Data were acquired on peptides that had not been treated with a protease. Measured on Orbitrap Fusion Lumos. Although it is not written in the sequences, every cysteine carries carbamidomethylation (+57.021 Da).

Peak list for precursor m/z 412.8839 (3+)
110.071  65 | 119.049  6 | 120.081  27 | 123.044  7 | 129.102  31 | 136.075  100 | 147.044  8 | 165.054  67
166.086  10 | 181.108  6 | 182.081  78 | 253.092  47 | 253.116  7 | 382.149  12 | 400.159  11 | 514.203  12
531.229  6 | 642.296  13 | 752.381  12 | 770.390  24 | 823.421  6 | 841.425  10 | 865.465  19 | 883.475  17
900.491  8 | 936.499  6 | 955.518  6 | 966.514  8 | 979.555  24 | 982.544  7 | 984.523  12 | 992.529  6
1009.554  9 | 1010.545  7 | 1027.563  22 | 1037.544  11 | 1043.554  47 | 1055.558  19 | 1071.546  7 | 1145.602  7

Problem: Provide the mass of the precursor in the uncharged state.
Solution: 1235.630 Da; that is (m/z − 1.00728) times 3.

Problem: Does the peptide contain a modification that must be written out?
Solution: Modifications to report: none.

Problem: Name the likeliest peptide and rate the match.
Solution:
- HDFNKKLTAY	0.99

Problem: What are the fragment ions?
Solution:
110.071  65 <H immonium> | 119.049  6 <?> | 120.081  27 <F immonium> | 123.044  7 <?> | 129.102  31 <?> | 136.075  100 <Y immonium> | 147.044  8 <?> | 165.054  67 <?>
166.086  10 <?> | 181.108  6 <?> | 182.081  78 <y1> | 253.092  47 <b2> | 253.116  7 <y2> | 382.149  12 <b3-H2O> | 400.159  11 <b3> | 514.203  12 <b4>
531.229  6 <?> | 642.296  13 <b5> | 752.381  12 <b6-H2O> | 770.390  24 <b6> | 823.421  6 <?> | 841.425  10 <?> | 865.465  19 <b7-H2O> | 883.475  17 <b7>
900.491  8 <?> | 936.499  6 <?> | 955.518  6 <?> | 966.514  8 <b8-H2O> | 979.555  24 <?> | 982.544  7 <?> | 984.523  12 <b8> | 992.529  6 <?>
1009.554  9 <?> | 1010.545  7 <?> | 1027.563  22 <a9> | 1037.544  11 <b9-H2O> | 1043.554  47 <?> | 1055.558  19 <b9> | 1071.546  7 <?> | 1145.602  7 <?>

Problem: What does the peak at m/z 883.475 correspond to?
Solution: Ion: b7. m/z: 883.475. Corresponds to the first 7 residues (HDFNKKL), charge 1+.

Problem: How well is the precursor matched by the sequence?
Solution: With a calculated m/z of 412.8839, the error comes to 0.0 ppm.